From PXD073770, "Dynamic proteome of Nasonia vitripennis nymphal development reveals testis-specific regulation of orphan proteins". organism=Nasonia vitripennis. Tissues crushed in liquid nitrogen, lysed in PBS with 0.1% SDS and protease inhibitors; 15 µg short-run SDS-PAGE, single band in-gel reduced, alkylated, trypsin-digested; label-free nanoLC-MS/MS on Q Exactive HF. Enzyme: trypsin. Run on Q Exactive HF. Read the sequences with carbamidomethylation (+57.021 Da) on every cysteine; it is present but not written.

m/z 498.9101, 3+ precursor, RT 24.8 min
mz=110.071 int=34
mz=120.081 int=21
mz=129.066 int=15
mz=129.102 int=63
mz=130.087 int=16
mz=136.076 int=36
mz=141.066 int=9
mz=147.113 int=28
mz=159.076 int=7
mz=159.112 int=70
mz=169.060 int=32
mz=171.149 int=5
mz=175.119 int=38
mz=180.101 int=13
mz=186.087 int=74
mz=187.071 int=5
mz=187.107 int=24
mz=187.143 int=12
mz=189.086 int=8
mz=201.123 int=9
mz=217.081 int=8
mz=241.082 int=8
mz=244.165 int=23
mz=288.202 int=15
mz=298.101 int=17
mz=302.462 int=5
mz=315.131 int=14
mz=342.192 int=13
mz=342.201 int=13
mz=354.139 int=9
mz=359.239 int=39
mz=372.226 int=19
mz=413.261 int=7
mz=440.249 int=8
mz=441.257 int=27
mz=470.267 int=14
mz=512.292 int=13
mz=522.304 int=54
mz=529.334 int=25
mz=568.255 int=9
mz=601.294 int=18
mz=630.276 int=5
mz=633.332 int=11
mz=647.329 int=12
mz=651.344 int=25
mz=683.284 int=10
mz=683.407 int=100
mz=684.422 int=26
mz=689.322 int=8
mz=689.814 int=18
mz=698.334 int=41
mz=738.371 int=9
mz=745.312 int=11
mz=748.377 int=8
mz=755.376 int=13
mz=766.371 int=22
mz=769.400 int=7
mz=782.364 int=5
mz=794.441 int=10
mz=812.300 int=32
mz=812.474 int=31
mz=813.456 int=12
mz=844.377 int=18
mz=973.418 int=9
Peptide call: VSREEQDEYALR
ID confidence: 99%
PTMs: none; Elemental formula: C62H99N19O24; Precursor mass error: -1.7 ppm; Explained intensity: 31%; Cleavages seen: 8 of 11; Protein: acetyl-CoA C-acyltransferase (100115579, A0A7M7GBC1); Residues: 229-240; Order not fixed by the main ion series: V1-S2, R3-E5
Fragment matches:
Y immonium: 136.076
a2: 159.112
y1: 175.119
b2: 187.107
y2: 288.202
y3: 359.239
y4: 522.304
b5: 601.294
y5-18: 633.332
y5: 651.344
y11-18^2: 689.322
y11-17^2: 689.814
y6: 766.371
b7: 844.377
b8: 973.418